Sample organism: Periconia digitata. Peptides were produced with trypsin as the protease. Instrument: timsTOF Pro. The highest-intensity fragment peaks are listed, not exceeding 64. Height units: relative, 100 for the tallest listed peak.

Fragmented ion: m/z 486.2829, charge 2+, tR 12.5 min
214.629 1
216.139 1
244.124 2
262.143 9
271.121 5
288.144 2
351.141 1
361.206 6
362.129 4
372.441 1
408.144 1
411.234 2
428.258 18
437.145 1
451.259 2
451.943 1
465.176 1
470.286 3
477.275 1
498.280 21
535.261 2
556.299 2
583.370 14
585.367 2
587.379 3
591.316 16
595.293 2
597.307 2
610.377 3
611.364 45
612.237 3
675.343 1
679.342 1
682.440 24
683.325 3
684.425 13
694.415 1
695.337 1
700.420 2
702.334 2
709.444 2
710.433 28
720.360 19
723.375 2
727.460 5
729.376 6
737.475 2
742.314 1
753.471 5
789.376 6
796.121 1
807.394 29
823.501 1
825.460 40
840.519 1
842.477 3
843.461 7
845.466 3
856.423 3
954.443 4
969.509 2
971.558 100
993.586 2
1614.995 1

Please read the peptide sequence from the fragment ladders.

Charge 2+ and m/z 486.2829 put the neutral mass of the precursor at 970.551 Da.

y series, C-terminal residue first, counted from water plus a proton (19.018):
y2 262.143: +243.125 = a gap that fits D + K, or R + S (order open)
y3 361.206: +99.063 = V
y5 587.379: +226.173 = tentatively L/I + L/I
y6 684.425: +97.046 = P
y7 840.519: +156.094 = R
MH+ exceeds the last y ion by 131.04, corresponding to M

b ions read from the N-terminal end; the starting point is a proton (1.007):
b2 288.144: +287.137 = a gap that fits M + R, or T + W (order open)
b4 498.280: +210.136 = a gap that fits L/I + P (order open)
b5 611.364: +113.084 = L/I
b6 710.433: +99.069 = V
b7 825.460: +115.027 = D
From the last b ion up to MH+ less water: 128.09 = K

Joining the ladders at b 498.280 and y 587.379: 113.09 = L/I

The matched peptide is MRPIIVDK, calculated mass 970.563 Da. Note that the steps do not separate L from I.

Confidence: secure, 99%
What each peak is: 262.143 -> y2; 361.206 -> y3; 587.379 -> y5; 684.425 -> y6; 840.519 -> y7; 288.144 -> b2; 498.280 -> b4; 611.364 -> b5; 710.433 -> b6; 825.460 -> b7; 244.124 -> y2-H2O; 823.501 -> y7-NH3; 271.121 -> b2-NH3; 470.286 -> a4; 583.370 -> a5; 682.440 -> a6; 477.275 -> precursor-H2O++; 971.558 -> precursor